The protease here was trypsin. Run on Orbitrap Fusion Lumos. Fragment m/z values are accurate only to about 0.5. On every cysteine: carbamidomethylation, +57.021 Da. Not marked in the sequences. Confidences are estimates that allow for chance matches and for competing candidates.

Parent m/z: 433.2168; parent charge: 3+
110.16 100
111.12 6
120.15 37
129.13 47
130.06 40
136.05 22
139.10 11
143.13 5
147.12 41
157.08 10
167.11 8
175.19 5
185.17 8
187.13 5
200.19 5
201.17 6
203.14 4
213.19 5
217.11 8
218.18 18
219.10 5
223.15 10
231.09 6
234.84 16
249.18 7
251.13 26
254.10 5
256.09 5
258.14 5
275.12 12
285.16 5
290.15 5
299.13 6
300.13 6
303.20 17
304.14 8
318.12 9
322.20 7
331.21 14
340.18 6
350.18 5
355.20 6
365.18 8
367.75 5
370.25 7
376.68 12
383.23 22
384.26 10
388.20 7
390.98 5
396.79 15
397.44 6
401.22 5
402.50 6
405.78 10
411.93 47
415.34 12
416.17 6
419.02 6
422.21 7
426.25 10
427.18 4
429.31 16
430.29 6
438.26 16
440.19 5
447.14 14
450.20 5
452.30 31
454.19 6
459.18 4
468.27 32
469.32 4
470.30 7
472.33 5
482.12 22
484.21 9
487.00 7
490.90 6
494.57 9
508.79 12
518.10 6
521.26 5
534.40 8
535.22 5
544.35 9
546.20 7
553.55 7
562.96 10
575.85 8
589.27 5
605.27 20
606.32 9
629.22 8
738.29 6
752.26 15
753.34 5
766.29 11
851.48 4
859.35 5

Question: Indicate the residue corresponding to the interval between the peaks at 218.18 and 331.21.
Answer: The distance between the peaks is 113.03, which fits the residue mass of leucine or isoleucine (L/I), 113.08.

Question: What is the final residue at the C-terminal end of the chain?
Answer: K, that is, lysine.

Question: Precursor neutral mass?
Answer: 1296.629 Da, where the mass equals 3 times (m/z − 1.00728).

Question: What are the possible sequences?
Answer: (+42.01)-MGSEVFHHLAK [highly likely, 85%]

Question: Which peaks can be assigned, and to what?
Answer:
- imm. H, 110.16
- imm. F, 120.15
- y1-H2O, 129.13
- y1, 147.12
- y2, 218.18
- b2, 231.09
- y4(2+), 234.84
- y5(2+), 303.20
- b3, 318.12
- y3, 331.21
- y6(2+), 376.68
- y7(2+), 426.25
- b4, 447.14
- y4, 468.27
- y4 M+1, 469.32
- b8(2+), 484.21
- y8(2+), 490.90
- y9(2+), 534.40
- b5, 546.20
- y10(2+), 562.96
- y5, 605.27
- y5 M+1, 606.32
- y6, 752.26
- y6 M+1, 753.34
- y7, 851.48

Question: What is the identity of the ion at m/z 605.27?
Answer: The ion observed at m/z 605.27 is y5. It represents the last 5 residues (HHLAK), charge 1+.